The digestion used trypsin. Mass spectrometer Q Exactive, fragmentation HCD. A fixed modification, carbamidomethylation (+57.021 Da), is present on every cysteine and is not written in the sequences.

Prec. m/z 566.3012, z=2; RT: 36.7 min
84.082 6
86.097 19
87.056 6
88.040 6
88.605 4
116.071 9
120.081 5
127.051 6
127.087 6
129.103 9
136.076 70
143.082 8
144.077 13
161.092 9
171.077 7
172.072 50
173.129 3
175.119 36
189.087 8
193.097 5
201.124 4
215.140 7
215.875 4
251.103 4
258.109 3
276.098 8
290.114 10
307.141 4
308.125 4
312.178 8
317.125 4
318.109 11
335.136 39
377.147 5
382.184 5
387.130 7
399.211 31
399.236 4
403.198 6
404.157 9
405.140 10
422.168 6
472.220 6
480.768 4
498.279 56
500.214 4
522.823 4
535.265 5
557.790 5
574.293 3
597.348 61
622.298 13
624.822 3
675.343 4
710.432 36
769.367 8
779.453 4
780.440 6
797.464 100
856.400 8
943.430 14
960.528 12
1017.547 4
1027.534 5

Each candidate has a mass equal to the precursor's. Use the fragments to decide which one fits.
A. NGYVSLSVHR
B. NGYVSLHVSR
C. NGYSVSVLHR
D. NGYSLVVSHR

D
Counting the matched b and y ions gives 10 for A, 9 for B, 11 for C and 14 for D.

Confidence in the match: almost certain, 99%
Ions assigned: 175.119 = y1, 312.178 = y2, 399.211 = y3, 498.279 = y4, 597.348 = y5, 710.432 = y6, 797.464 = y7, 399.236 = y7^2, 960.528 = y8, 480.768 = y8^2, 1017.547 = y9, 172.072 = b2, 335.136 = b3, 422.168 = b4, 382.184 = y3-NH3, 779.453 = y7-H2O, 780.440 = y7-NH3, 317.125 = b3-H2O, 318.109 = b3-NH3, 404.157 = b4-H2O, 405.140 = b4-NH3, 87.056 = a1, 144.077 = a2, 307.141 = a3, 557.790 = precursor-NH3^2, 173.129 = int. SL-CO, 201.124 = int. SL, 251.103 = int. YS, 290.114 = int. GYS-H2O, 308.125 = int. GYS, 86.097 = immonium L/I, 136.076 = immonium Y